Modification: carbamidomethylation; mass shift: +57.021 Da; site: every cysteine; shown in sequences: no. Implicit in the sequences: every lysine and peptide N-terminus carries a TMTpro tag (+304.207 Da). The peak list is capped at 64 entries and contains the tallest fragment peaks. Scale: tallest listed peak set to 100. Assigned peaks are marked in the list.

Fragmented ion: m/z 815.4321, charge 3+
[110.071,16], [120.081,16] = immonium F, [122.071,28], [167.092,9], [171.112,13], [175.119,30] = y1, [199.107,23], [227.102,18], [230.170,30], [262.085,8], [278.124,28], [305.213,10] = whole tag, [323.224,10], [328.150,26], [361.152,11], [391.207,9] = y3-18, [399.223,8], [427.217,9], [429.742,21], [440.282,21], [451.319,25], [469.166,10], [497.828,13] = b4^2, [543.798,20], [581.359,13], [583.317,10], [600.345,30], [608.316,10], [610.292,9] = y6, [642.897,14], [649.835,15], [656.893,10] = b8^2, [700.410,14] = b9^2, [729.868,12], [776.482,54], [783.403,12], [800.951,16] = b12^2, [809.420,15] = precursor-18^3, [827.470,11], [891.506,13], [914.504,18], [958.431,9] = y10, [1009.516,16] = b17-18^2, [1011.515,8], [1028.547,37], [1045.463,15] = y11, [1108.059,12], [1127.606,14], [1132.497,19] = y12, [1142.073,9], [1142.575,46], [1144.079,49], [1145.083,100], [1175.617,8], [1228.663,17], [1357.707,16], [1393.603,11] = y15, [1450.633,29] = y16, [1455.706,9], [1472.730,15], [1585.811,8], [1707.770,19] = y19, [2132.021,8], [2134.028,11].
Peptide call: KGSLGGGFSSGGFSGGSFSR (prob. 0.90)
Chemical formula: C95[13C]14H168N26[15N]4O33; Theoretical neutral mass: 2443.2741 Da; Bond coverage: 9 of 19; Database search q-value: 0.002; From protein: Keratin, type I cytoskeletal 10 (KRT10, P13645); Observed mass: 2443.274 Da

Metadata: Species sampled: Homo sapiens. The sample was digested using trypsin. Mass spectrometer Orbitrap Exploris 480, fragmentation HCD.